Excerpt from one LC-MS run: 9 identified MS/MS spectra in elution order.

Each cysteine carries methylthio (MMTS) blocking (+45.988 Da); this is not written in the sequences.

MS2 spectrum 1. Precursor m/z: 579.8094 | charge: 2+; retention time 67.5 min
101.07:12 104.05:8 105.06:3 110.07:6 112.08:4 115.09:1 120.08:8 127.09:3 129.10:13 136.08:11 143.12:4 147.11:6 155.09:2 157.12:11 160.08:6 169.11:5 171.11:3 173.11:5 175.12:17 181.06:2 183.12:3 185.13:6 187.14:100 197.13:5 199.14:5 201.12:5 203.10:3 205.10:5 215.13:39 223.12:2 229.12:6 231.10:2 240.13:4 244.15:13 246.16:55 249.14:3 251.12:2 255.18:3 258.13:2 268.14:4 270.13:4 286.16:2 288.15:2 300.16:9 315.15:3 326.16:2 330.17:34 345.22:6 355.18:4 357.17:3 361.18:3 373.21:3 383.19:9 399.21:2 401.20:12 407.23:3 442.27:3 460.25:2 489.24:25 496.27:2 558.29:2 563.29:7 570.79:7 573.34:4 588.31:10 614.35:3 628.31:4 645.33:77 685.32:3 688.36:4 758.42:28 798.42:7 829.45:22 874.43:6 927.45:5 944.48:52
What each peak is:
  175.12 y(1)
  197.13 b(2)-H2O
  246.16 y(2)
  300.16 LDA internal
  330.17 b(3)
  357.17 DALG internal
  361.18 y(3)
  373.21 a(4)
  401.20 b(4)
  489.24 y(5)
  496.27 b(5)-H2O
  588.31 y(6)
  628.31 y(7)-NH3
  645.33 y(7)
  758.42 y(8)
  829.45 y(9)
  927.45 y(10)-NH3
  944.48 y(10)
Leading candidate: TLDALGVGADAR
Estimated confidence: secure, 99%
Explained intensity: 47%

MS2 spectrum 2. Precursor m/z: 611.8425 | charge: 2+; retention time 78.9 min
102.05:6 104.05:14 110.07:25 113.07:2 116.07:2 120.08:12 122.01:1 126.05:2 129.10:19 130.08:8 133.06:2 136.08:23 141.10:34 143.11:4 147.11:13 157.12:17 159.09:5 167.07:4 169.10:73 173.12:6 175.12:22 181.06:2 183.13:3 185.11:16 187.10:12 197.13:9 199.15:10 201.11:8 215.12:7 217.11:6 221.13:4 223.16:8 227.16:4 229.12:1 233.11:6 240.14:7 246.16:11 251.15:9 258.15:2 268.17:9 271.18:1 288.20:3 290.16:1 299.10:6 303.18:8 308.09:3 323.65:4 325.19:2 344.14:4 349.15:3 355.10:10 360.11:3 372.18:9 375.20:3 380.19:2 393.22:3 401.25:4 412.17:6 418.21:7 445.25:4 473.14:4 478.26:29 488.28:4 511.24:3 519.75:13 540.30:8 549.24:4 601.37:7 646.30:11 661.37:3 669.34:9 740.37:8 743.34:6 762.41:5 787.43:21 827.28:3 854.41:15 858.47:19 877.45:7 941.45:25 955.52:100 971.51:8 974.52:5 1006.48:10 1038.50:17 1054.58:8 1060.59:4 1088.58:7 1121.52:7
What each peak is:
  141.10 a(2)
  175.12 y(1)
  246.16 y(2)
  268.17 b(3)
  325.19 VPAG internal
  375.20 y(3)
  478.26 y(9)++
  488.28 y(4)
  601.37 y(5)
  787.43 y(7)
  858.47 y(8)
  955.52 y(9)
  1054.58 y(10)
Leading candidate: APVPAGELLEAR
Estimated confidence: secure, 99%
Explained intensity: 31%
Likely co-fragmented peptide: IAPSNAEFAFR [z=2] - y(3) 393.22, y(5) 669.34, y(6) 740.37, y(7) 854.41, y(8) 941.45, y(9) 1038.50

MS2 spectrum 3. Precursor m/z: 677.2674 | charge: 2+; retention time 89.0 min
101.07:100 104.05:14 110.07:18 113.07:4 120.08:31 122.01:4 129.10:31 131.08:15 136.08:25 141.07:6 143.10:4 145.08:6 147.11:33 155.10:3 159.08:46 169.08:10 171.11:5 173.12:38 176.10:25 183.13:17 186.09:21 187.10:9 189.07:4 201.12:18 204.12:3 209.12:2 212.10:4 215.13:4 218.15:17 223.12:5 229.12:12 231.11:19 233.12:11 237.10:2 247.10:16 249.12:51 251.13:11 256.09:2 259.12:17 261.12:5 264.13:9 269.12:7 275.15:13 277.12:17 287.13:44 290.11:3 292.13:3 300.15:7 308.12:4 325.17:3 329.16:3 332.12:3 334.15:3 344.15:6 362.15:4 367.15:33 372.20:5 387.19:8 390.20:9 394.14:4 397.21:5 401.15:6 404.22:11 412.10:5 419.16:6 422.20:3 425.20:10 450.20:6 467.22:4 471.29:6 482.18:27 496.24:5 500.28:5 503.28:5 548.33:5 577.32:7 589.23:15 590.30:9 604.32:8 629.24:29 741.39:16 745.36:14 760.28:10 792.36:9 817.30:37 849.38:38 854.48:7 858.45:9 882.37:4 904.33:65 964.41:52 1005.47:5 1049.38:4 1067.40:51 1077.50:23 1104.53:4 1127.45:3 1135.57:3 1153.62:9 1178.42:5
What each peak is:
  101.07 Q immonium
  104.05 M immonium
  120.08 F immonium
  131.08 a(2)
  136.08 Y immonium
  147.11 y(1)
  159.08 b(2)
  201.12 y(2)-NH3
  218.15 y(2)
  269.12 b(3)-H2O
  287.13 b(3)
  290.11 YSG-H2O internal
  308.12 YSG internal
  367.15 y(3)
  394.14 MFD internal
  450.20 b(4)
  482.18 y(4)
  589.23 y(10)-H2O++
  629.24 y(5)
  760.28 y(6)
  817.30 y(7)
  904.33 y(8)
  1049.38 y(9)-H2O
  1067.40 y(9)
  1178.42 y(10)-NH3
Leading candidate: TGQYSGMFDCAK
Estimated confidence: secure, 99%
Explained intensity: 46%

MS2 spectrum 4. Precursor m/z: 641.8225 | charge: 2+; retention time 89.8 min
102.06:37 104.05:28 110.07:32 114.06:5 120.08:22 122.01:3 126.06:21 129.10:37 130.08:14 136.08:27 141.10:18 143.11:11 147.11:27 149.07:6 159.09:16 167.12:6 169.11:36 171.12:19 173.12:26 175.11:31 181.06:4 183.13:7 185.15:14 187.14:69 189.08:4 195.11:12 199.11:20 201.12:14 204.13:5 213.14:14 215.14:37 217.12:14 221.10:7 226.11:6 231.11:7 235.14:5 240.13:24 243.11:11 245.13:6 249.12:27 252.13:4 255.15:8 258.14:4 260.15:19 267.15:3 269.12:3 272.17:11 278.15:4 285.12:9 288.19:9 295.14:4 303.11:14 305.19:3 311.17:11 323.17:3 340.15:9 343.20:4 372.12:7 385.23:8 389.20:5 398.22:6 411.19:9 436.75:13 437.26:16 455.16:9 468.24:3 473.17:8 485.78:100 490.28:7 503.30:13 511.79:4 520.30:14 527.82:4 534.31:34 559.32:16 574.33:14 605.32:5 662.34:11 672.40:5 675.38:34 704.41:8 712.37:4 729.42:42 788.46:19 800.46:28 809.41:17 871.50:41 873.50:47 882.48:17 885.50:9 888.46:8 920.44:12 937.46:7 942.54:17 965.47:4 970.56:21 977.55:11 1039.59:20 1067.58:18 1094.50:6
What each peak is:
  102.06 E immonium
  104.05 M immonium
  120.08 F immonium
  187.14 a(2)
  215.14 b(2)
  490.28 y(4)
  605.32 y(5)
  662.34 y(6)
  809.41 y(7)
  920.44 y(8)-NH3
  937.46 y(8)
Leading candidate: TLMQFGDTEIK
Estimated confidence: probable, 90%
Explained intensity: 16%

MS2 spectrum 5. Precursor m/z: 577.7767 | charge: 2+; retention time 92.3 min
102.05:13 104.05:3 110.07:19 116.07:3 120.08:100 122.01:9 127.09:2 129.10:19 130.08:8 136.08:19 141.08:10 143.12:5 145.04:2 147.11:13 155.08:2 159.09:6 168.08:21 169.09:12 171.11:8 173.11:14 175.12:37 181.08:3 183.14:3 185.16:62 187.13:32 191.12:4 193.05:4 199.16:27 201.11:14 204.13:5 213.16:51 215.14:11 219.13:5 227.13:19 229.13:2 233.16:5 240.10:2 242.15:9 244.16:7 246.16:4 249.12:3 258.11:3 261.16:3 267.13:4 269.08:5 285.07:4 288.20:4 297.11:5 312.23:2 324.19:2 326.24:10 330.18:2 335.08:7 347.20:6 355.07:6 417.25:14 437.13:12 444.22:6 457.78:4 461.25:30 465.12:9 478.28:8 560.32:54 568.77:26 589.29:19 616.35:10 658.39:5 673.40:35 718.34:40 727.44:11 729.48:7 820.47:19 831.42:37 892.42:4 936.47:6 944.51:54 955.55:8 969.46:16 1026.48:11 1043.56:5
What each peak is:
  120.08 F immonium
  168.08 b(2)-H2O
  175.12 y(1)
  229.13 y(2)-NH3
  246.16 y(2)
  330.18 y(3)-NH3
  335.08 b(3)
  347.20 y(3)
  444.22 y(4)-NH3
  461.25 y(4)
  465.12 b(4)-NH3
  560.32 y(5)
  568.77 precursor-H2O++
  673.40 y(6)
  820.47 y(7)
  969.46 y(8)
  1026.48 y(9)
Leading candidate: QGCFLVNTAR
Estimated confidence: secure, 99%
Explained intensity: 35%

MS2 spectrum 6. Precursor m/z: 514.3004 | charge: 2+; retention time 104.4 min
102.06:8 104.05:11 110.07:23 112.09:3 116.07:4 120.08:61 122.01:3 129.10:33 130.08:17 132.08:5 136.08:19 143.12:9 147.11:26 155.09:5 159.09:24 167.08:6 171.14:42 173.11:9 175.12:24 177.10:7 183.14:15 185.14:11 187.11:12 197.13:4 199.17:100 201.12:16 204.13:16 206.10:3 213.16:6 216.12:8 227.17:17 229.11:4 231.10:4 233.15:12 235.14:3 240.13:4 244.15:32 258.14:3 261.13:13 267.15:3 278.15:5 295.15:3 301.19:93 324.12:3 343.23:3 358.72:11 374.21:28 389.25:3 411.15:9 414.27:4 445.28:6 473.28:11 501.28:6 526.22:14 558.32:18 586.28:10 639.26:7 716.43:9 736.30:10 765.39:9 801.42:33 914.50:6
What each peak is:
  147.11 y(1)
  159.09 W immonium
  204.13 y(2)
  227.17 b(2)
  240.13 GSL-H2O internal
  258.14 GSL internal
  301.19 y(3)
  414.27 y(4)
  558.32 y(6)
  801.42 y(8)
  914.50 y(9)
Leading candidate: LLGWGSLPGK
Estimated confidence: secure, 99%
Explained intensity: 26%

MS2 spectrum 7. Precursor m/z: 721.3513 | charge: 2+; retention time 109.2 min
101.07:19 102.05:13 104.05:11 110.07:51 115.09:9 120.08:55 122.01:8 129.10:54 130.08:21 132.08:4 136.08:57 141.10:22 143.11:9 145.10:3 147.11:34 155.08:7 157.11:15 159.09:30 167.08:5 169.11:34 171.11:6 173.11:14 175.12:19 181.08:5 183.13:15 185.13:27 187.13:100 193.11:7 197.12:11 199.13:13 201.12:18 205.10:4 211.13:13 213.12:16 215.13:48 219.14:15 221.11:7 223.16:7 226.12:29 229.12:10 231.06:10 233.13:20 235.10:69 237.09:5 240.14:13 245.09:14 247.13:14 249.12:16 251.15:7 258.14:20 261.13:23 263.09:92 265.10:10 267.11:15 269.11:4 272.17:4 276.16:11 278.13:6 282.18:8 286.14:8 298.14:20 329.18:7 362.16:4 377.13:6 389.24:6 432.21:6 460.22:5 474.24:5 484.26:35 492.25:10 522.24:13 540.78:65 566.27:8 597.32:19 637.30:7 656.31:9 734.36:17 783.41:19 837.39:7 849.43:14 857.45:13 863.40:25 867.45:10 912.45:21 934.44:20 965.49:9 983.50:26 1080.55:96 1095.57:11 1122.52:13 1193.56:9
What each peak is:
  102.05 E immonium
  110.07 H immonium
  147.11 y(1)
  159.09 W immonium
  201.12 y(2)-NH3
  263.09 b(2)
  298.14 PAE internal
  329.18 y(3)-H2O
  362.16 b(3)
  492.25 y(8)++
  540.78 y(9)++
  566.27 EWIH internal
  734.36 PAEWIH internal
  783.41 y(6)
  912.45 y(7)
  965.49 y(8)-H2O
  983.50 y(8)
  1080.55 y(9)
Leading candidate: LCVPAEWIHEAK
Estimated confidence: secure, 99%
Explained intensity: 31%

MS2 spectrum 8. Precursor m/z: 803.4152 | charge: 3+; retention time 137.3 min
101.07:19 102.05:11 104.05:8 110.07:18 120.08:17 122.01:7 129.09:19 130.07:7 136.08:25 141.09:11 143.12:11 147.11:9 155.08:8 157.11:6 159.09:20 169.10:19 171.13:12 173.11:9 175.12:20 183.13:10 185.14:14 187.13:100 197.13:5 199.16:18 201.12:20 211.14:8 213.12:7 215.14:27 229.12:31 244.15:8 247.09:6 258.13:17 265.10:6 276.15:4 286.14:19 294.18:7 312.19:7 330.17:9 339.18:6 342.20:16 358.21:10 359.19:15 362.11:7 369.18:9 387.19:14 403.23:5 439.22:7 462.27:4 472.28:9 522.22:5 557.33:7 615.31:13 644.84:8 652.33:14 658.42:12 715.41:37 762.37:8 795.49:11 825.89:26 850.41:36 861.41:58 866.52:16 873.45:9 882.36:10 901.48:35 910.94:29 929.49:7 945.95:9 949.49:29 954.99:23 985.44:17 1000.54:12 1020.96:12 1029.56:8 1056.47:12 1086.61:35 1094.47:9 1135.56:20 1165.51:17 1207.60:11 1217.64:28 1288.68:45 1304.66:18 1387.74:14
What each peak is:
  101.07 Q immonium
  104.05 M immonium
  110.07 H immonium
  136.08 Y immonium
  175.12 y(1)
  197.13 b(2)-H2O
  215.14 b(2)
  286.14 LDG internal
  330.17 b(3)
  369.18 b(4)-H2O
  387.19 b(4)
  522.22 YTEQ internal
  644.84 y(12)++
  658.42 y(6)
  795.49 y(7)
  866.52 y(8)
  873.45 y(16)++
  954.99 y(17)++
  1086.61 y(10)
  1217.64 y(11)
  1288.68 y(12)
  1387.74 y(13)
Leading candidate: TLDGIYTEQVAMGYAHSLVIAR
Estimated confidence: secure, 99%
Explained intensity: 28%

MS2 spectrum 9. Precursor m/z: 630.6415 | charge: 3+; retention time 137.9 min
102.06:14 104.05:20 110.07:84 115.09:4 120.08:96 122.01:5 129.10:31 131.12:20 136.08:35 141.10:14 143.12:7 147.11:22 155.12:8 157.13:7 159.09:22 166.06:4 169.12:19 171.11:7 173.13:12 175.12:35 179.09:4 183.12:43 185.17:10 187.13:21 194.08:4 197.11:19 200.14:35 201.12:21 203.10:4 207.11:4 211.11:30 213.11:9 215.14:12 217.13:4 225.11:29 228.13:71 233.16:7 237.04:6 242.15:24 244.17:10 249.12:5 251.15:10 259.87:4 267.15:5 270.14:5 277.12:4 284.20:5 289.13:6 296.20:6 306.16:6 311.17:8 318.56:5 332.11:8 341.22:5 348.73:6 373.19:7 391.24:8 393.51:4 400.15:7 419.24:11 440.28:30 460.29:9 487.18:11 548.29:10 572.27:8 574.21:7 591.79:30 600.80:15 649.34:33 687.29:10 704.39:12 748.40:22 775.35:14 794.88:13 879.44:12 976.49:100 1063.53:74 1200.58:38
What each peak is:
  102.06 E immonium
  104.05 M immonium
  110.07 H immonium
  173.13 LS-CO internal
  175.12 y(1)
  200.14 a(2)
  201.12 LS internal
  228.13 b(2)
  237.04 SC internal
  251.15 IH internal
  289.13 y(2)-NH3
  306.16 y(2)
  341.22 b(3)
  400.15 CIH internal
  419.24 y(3)
  487.18 SCIH internal
  548.29 y(4)
  591.79 y(10)-H2O++
  600.80 y(10)++
  649.34 y(5)
  748.40 y(6)
  775.35 y(13)++
  879.44 y(7)
  976.49 y(8)
  1063.53 y(9)
  1200.58 y(10)
Leading candidate: LNLSCIHSPMVTELMR
Estimated confidence: secure, 99%
Explained intensity: 50%

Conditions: Sample origin: Gallus gallus. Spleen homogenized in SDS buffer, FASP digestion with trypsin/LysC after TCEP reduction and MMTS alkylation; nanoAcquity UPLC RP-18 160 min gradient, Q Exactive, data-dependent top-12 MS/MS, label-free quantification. Conditions of this sample: strain: specific-pathogen-free White Leghorn; material: spleen; time: 4 days post-infection. Proteolytic enzyme: trypsin. Acquired on Q Exactive.